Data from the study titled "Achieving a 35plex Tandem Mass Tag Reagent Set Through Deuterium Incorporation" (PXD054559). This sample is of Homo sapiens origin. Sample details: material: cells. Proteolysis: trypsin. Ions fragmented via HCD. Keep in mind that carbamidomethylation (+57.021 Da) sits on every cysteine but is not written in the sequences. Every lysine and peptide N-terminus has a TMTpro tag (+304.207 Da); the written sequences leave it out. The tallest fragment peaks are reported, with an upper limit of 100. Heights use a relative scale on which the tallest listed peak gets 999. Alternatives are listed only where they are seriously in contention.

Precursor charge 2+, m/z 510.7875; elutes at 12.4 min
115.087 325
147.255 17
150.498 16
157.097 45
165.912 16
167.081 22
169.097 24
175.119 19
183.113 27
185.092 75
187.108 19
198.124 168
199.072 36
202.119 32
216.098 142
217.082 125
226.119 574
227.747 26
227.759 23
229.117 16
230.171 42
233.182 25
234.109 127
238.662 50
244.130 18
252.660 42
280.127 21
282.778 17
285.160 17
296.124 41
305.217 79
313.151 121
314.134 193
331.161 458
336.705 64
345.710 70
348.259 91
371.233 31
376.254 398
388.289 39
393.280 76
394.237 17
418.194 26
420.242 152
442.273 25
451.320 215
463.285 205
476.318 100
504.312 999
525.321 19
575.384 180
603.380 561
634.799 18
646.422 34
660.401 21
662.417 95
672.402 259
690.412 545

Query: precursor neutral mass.
First m/z − 1.00728, then × 2: 1019.560 Da.

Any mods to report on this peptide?
None to report.

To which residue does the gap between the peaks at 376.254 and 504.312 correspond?
They sit 128.058 apart, and that matches glutamine (Q) (residue mass 128.059).

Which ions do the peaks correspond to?
157.097 is int. SP-CO | 167.081 is int. SP-H2O | 169.097 is int. VS-H2O | 185.092 is int. SP | 187.108 is int. VS | 198.124 is int. PQ-CO | 216.098 is y2-H2O+ | 217.082 is y2-NH3+ | 226.119 is int. PQ | 234.109 is y2+ | 305.217 is cleaved tag | 313.151 is y3-H2O+ | 314.134 is y3-NH3+ | 331.161 is y3+ | 348.259 is a1+ | 376.254 is b1+ | 418.194 is y4+ | 476.318 is a2+ | 504.312 is b2+ | 575.384 is a3+ | 603.380 is b3+ | 662.417 is a4+ | 672.402 is b4-H2O+ | 690.412 is b4+

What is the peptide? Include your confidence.
AQVSPQS, probable

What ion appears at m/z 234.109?
The peak at m/z 234.109 belongs to y2+, i.e. the last 2 residues (QS), charge 1+.

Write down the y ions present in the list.
y2, y3 and y4.

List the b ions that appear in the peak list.
b1, b2, b3 and b4.